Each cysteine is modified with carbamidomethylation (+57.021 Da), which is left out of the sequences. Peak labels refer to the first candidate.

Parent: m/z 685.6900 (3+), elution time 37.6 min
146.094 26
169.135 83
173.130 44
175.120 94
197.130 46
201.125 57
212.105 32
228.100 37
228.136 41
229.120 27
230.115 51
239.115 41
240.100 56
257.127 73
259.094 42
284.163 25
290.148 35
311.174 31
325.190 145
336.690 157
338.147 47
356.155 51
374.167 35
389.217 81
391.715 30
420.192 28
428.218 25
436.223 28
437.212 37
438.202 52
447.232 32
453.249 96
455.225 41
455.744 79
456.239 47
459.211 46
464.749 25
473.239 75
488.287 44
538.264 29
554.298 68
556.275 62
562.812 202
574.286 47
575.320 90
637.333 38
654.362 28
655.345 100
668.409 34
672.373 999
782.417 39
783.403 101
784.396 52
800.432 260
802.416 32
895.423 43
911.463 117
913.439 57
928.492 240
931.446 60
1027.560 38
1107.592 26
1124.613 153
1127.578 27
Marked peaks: y_1 175.12; y_2 290.15; y_3 389.22; y_4 488.29; y_5 575.32; y_6 672.37; y_6^2+ 336.69; y_7 800.43; y_8 928.49; y_8^2+ 464.75; y_9 1027.56; y_10 1124.61; y_10^2+ 562.81; b_4 374.17; b_5 473.24; b_6 574.29; b_9 931.45; y_6-H2O 654.36; y_7-H2O 782.42; y_7-NH3 783.40; y_7-H2O^2+ 391.72; y_8-NH3 911.46; y_8-H2O^2+ 455.74; y_8-NH3^2+ 456.24; y_10-NH3 1107.59; y_10-NH3^2+ 554.30; b_3-H2O 228.10; b_4-H2O 356.16; b_5-H2O 455.23; b_6-H2O 556.28; b_7-H2O 655.35; b_8-H2O 784.40; b_9-H2O 913.44; int. PV-CO 169.14; int. VT-CO 173.13; int. PV 197.13; int. VT 201.13; int. TQ-H2O 212.11; int. QV 228.14; int. VE 229.12; int. TQ 230.12; int. QQ 257.13; int. EE 259.09; int. PSV 284.16; int. PVQ 325.19; int. PVQQ 453.25; int. TVEE 459.21; int. PVQQPS 637.33
Rank 1: GSTQVTVEEPVQQPSVVDR (confidence 90%)
PTMs: none; Elemental formula: C86H143N25O33; Theoretical neutral mass: 2054.0280 Da; Precursor mass error: +9.8 ppm; Explained intensity: 89%; Protein: Perilipin-3 (PLIN3, O60664); Location: 10-28; Neutral mass: 2054.048 Da; Order not fixed by the main ion series: G1-Q4, V7-E9

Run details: Species of origin: Homo sapiens. Fragmentation method: HCD.